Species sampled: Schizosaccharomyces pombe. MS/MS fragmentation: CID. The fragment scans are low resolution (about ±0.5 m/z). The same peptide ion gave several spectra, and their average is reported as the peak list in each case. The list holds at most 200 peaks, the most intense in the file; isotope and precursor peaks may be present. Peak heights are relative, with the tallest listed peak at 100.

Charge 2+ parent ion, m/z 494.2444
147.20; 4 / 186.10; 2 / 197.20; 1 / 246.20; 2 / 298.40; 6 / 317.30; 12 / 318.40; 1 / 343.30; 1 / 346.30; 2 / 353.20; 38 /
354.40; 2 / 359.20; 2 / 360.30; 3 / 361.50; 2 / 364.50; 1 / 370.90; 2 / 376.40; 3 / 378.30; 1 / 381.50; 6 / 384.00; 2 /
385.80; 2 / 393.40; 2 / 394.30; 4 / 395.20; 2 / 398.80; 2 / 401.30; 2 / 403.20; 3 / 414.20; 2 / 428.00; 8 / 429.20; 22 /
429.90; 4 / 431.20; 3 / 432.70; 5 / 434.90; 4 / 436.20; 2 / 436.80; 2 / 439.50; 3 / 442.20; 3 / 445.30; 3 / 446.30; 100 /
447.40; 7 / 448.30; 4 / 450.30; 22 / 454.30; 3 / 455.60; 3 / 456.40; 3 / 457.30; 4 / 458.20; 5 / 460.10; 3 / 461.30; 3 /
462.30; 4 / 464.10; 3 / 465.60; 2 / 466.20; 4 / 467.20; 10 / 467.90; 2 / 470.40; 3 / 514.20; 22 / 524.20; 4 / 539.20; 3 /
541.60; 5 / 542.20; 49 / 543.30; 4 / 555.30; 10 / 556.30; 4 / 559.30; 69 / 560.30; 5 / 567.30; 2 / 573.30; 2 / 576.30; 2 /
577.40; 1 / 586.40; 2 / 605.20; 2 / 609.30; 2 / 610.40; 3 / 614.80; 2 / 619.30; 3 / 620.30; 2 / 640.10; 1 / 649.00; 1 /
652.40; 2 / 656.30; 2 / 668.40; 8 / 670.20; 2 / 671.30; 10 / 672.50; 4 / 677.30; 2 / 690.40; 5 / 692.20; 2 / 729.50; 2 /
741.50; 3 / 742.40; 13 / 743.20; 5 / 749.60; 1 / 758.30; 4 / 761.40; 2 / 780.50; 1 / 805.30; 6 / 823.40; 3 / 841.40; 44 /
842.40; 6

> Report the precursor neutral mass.
It comes to 986.474 Da, via (m/z − 1.00728) × 2.

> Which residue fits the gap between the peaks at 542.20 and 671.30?
Observed 129.10, residue mass 129.04, matched to glutamate (E).

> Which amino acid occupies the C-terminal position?
The residue is lysine (K).

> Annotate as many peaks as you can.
[(147.20, "y1 +K"), (246.20, "y2 +V"), (317.30, "y3 +A"), (446.30, "y4 +E"), (559.30, "y5 +I"), (690.40, "y6 +M"), (429.20, "b4"), (542.20, "b5 +I"), (671.30, "b6 +E"), (742.40, "b7 +A"), (841.40, "b8 +V"), (524.20, "b5-H2O"), (823.40, "b8-H2O"), (514.20, "a5"), (447.40, "y4 isotope"), (543.30, "b5 isotope"), (560.30, "y5 isotope"), (842.40, "b8 isotope")]

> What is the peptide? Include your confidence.
E(-18.01)ADMIEAVK (confident)